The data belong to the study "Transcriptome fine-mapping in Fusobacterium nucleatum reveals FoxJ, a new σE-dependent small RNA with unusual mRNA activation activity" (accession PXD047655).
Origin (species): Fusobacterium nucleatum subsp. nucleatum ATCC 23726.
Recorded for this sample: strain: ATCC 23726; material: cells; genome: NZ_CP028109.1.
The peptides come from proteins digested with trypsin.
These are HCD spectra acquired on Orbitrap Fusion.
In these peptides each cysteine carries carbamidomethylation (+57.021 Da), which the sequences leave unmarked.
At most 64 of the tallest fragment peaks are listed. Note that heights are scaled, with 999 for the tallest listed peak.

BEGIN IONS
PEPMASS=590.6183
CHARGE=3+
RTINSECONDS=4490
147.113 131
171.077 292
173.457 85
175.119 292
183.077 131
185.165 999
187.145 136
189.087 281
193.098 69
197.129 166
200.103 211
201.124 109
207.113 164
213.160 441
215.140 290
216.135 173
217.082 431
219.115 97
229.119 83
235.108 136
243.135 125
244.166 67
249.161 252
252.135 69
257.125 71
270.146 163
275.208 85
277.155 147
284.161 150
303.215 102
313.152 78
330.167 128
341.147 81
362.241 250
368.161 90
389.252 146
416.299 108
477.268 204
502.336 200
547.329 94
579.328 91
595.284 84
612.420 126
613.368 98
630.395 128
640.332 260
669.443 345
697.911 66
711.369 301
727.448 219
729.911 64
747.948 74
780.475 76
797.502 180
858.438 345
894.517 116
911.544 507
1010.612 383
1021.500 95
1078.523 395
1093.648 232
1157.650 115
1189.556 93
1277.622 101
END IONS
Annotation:
147.113 y1
275.208 y2
362.241 y3
477.268 y4
640.332 y5
711.369 y6
858.438 y7
1021.500 y8
1078.523 y9
1277.622 y11
217.082 b2
330.167 b3
1189.556 y10-NH3
595.284 y10-NH3(2+)
189.087 a2
257.125 int. AQG
368.161 int. GYF
Proposed sequence: TDLYAQGYFAYDSKK
ID confidence: 99%
Modifications: none | Explained intensity: 28% | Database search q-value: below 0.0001 | Protein match: Pyruvate synthase (nifJ, D5RDA3) | Measured neutral mass: 1768.833 Da | Order not shown by the fragments: T1-D2, A5-Q6
Probably co-isolated: LVVSTIM(+15.99)VNQGPVLKR [z=3] - y1 175.119, b2 213.160, y2 303.215, y3 416.299, y5 612.420, y6 669.443, y7 797.502, y8 911.544, y9 1010.612, y10 1157.650